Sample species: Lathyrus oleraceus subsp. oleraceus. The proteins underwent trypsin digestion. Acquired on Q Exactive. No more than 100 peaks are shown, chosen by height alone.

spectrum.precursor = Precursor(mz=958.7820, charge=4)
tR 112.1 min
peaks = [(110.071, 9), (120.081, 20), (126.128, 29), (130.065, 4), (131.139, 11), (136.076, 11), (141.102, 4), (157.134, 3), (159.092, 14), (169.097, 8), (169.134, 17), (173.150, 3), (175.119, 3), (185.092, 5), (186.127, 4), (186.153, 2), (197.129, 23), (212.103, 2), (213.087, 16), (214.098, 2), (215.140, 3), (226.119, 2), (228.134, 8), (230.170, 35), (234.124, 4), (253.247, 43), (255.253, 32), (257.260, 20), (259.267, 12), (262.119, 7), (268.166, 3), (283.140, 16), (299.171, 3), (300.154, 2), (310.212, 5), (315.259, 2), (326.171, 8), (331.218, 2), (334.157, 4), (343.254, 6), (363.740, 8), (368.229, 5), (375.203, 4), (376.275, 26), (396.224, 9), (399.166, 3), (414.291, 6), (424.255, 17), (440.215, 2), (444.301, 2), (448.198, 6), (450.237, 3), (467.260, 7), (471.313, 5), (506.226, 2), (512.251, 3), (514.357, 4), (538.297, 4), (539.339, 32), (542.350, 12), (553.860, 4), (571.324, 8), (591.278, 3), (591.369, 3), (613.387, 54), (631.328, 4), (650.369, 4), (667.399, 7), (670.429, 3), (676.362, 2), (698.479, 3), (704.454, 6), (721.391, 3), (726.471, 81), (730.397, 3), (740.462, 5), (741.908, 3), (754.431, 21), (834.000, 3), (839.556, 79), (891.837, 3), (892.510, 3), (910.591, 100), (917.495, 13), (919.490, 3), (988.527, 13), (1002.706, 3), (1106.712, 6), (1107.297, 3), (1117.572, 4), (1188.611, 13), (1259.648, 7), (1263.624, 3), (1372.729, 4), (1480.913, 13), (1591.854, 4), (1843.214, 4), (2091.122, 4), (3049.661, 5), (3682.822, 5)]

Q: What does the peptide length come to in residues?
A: Its length is 31 residues.

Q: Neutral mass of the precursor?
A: (m/z − 1.00728) × 4 = 3831.099 Da.

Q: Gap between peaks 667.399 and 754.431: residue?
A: They sit 87.032 apart, and that matches serine (S) (residue mass 87.032).

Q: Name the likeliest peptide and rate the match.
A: [TMT6plex]-LAGAALLAPVINFWWPDLPANLAAEAYSQYK[TMT6plex] [secure]

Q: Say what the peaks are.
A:
910.591	b8
726.471	b6
839.556	b7
613.387	b5
230.170	cleaved tag
539.339	y2
126.128	tag reporter
376.275	y1
197.129	int(PV)
754.431	y4
120.081	Imm-F
169.134	int(PV-CO)
424.255	int(PVIN)
213.087	int(PD)
283.140	int(PAN)
159.092	Imm-W
1188.611	y8
988.527	y6
917.495	y5
1480.913	b13
542.350	b4
131.139	tag reporter
136.076	Imm-Y
396.224	int(LPAN)
326.171	int(PDL)
571.324	int(PVINF)
169.097	int(AP)
228.134	int(IN)
467.260	int(PANLA)
1259.648	y9
262.119	int(NF)
667.399	y3
343.254	b1
414.291	b2
1106.712	b10
448.198	int(NFW)
185.092	int(PD-CO)
471.313	b3
310.212	int(PVI)
234.124	int(NF-CO)
334.157	int(FW)
650.369	y3-NH3
375.203	int(INF)
141.102	int(AP-CO)
1372.729	y10
1117.572	y7
514.357	a4
538.297	int(PANLAA)
399.166	int(WPD)
512.251	int(WPDL)
268.166	int(APV)
698.479	a6
299.171	int(ANL)
315.259	a1

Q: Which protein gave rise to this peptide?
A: AB hydrolase-1 domain-containing protein (KIW84_043294, A0A9D4XHY4, Pisum sativum), residues 191 to 221.

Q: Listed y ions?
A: y1, y2, y3, y4, y5, y6, y7, y8, y9 and y10.